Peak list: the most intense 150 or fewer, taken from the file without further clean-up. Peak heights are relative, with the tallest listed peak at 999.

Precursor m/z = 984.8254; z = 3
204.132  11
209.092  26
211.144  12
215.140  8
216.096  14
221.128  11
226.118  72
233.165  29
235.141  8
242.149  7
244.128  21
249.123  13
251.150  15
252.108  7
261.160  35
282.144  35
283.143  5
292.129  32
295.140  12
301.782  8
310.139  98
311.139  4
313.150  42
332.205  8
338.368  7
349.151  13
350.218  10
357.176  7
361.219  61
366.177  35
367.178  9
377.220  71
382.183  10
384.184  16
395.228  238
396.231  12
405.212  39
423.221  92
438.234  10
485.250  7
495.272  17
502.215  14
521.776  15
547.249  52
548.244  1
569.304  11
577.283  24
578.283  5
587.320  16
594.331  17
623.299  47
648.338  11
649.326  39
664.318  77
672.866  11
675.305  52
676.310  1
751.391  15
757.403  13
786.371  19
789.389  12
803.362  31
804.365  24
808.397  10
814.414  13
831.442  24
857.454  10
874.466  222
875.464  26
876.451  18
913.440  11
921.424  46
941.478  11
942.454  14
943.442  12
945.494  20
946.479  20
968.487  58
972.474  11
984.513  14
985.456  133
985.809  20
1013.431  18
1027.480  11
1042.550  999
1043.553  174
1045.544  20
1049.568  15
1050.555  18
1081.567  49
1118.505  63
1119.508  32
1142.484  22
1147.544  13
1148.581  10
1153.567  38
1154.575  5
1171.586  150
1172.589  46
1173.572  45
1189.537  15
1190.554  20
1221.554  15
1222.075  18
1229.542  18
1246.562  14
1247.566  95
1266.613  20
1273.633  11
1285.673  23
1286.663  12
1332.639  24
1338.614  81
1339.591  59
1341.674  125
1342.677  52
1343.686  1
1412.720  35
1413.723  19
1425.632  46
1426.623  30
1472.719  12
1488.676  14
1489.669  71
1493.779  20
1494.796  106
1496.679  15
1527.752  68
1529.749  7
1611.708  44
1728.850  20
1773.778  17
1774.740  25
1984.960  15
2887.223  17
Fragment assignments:
361.219	y3
577.283	y5
664.318	y6
874.466	y8
945.494	y9
1042.550	y10
521.776	y10²⁺
1171.586	y11
1341.674	y13
1412.720	y14
1527.752	y15
209.092	b2
310.139	b3
423.221	b4
648.338	b6
1153.567	y11-H2O
292.129	b3-H2O
405.212	b4-H2O
789.389	b8-NH3
282.144	a3
395.228	a4
211.144	int. IP
215.140	int. TI
216.096	int. QS
226.118	int. PQ
242.149	int. AGL
295.140	int. PQS-H2O
313.150	int. PQS
357.176	int. LDAG
384.184	int. PQSA
547.249	int. PQSAY
675.305	int. PQSAYQ
311.139	b3 M+1
396.231	a4 M+1
578.283	y5 M+1
676.310	int. PQSAYQ M+1
875.464	y8 M+1
1043.553	y10 M+1
1154.575	y11-H2O M+1
1172.589	y11 M+1
1342.677	y13 M+1
1343.686	y13 M+2
1413.723	y14 M+1
Interpretation: (-17.03)-QPTIPQSAYQQSLDAGLEPAPLSTDSVR
Chance of being right: 90%
PTMs: cyclisation to pyroglutamate on the N-terminus
Calculated monoisotopic mass: 2951.4512 Da
Protein match: Uncharacterized protein (SMACR_01936, A0A8S8ZI57)
Protein positions: 45-72
Protein's organism: Sordaria macrospora
Observed mass: 2951.454 Da

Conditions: Species sampled: Sordaria macrospora. The sample: strain: R19027 (wild type); genotype: wild type; genome: PRJNA391581; material: mycelium; time: 7 days; medium: BMM liquid medium; method: trypsin digestion, pH 8. Digested with trypsin.